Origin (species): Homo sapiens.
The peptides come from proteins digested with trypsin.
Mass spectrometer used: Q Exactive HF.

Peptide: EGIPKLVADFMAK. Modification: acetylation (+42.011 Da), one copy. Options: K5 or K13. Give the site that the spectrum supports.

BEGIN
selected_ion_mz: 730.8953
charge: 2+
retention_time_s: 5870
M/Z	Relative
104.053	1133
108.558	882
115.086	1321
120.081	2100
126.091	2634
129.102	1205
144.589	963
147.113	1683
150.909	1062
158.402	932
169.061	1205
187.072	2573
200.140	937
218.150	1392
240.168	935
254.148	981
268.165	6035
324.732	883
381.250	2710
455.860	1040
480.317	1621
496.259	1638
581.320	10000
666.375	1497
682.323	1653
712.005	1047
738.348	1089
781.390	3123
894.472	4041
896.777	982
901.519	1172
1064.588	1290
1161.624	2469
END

The position is K5, as in EGIPK(+42.01)LVADFMAK. ion(s): y1 at 147.113, y7 at 781.390 and y8 at 894.472 | fits: K5 | does not fit: K13.

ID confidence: secure
Peak identities:
y1 147.113
y2 218.150
y4 496.259
y6 682.323
y7 781.390
y8 894.472
y9 1064.588
y10 1161.624
y10^2 581.320
y12^2 666.375
b2 187.072
y1-H2O 129.102
y2-H2O 200.140
b2-H2O 169.061
int. PK(+42.01)-CO 240.168
int. PK(+42.01) 268.165
int. IPK(+42.01) 381.250
int. PK(+42.01)LV 480.317
imm M 104.053
imm F 120.081
imm K(ac)-NH3 126.091